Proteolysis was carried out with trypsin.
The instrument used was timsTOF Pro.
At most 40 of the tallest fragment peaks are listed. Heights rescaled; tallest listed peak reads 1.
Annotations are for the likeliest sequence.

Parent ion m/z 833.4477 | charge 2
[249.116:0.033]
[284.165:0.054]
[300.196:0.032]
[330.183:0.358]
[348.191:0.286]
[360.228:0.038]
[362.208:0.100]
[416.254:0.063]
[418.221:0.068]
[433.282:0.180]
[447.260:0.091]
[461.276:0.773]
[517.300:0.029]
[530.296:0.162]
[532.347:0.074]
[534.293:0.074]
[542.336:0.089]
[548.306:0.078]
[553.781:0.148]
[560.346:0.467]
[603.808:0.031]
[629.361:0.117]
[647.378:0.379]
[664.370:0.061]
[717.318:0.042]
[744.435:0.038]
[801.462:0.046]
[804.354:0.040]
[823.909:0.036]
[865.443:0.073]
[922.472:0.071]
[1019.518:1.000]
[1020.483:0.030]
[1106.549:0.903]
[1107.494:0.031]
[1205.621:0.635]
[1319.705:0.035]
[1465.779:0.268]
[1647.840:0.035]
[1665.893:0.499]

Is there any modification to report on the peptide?
No, nothing to report.

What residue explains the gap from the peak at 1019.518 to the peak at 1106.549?
The spacing of 87.031 matches serine (S), whose residue mass is 87.032.

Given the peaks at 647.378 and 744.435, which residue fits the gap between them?
The separation is 97.057, consistent with proline (P) at residue mass 97.053.

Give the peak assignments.
517.300: y5
664.370: y6
865.443: y8
922.472: y9
1019.518: y10
1106.549: y11
553.781: y11(2+)
1205.621: y12
1465.779: y14
348.191: b3
461.276: b4
560.346: b5
647.378: b6
744.435: b7
801.462: b8
330.183: b3-H2O
542.336: b5-H2O
629.361: b6-H2O
433.282: a4
1665.893: p
300.196: int. IVS
360.228: int. FIV
362.208: int. TFI
447.260: int. FIVS

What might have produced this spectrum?
VTFIVSPGSNFVDGVK (0.99)